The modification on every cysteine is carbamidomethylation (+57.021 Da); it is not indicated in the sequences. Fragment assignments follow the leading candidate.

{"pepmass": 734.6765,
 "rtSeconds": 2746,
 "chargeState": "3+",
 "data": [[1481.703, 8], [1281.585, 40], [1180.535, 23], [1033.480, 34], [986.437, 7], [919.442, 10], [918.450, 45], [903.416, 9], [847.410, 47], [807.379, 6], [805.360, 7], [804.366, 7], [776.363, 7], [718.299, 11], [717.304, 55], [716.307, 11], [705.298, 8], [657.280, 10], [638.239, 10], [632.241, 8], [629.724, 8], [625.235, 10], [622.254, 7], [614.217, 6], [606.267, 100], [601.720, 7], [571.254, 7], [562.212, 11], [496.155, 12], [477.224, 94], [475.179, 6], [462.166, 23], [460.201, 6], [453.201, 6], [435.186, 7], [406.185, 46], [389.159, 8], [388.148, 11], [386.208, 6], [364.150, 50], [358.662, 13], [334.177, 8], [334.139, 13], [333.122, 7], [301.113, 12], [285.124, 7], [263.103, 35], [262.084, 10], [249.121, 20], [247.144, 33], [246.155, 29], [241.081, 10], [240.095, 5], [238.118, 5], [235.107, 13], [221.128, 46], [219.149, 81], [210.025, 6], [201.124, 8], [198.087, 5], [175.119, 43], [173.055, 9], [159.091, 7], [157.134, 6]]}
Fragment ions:
- 175.119: y1+
- 246.155: y2+
- 406.185: y3+
- 477.224: y4+
- 606.267: y5+
- 847.410: y7+
- 918.450: y8+
- 1033.480: y9+
- 1180.535: y10+
- 1281.585: y11+
- 1481.703: y13+
- 247.144: b2+
- 334.177: b3+
- 389.159: y3-NH3+
- 460.201: y4-NH3+
- 716.307: y6-H2O+
- 717.304: y6-NH3+
- 358.662: y6-H2O++
- 903.416: b9-H2O+
- 219.149: a2+
- 173.055: internal-N(+0.98)G
- 201.124: internal-SI
- 221.128: internal-TF-CO
- 235.107: internal-FS
- 249.121: internal-TF
- 263.103: internal-FD
- 301.113: internal-N(+0.98)GQ
- 334.139: internal-FDA
- 364.150: internal-TFD
- 388.148: internal-SN(+0.98)GQ
- 435.186: internal-TFDA
Call: VFSSN(+0.98)GQSITFDAIQEACAR
Match probability: 85%
Runners-up: VFSSNGQ(+0.98)SITFDAIQEACAR (confidence 10%)
Molecular formula: C93H144N26O34S; Calculated mass: 2201.0059 Da; Backbone bonds with an ion: 13 of 19

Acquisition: Species of origin: Homo sapiens. Conditions of this sample: material: lung tissue; clinical group: adjacent non-tumor lung; method: label-free LC-MS/MS, Q Exactive, basic reversed-phase fractionation; fraction: bRPLC fraction 11. Cleavage enzyme: trypsin. Precursors were fragmented using HCD.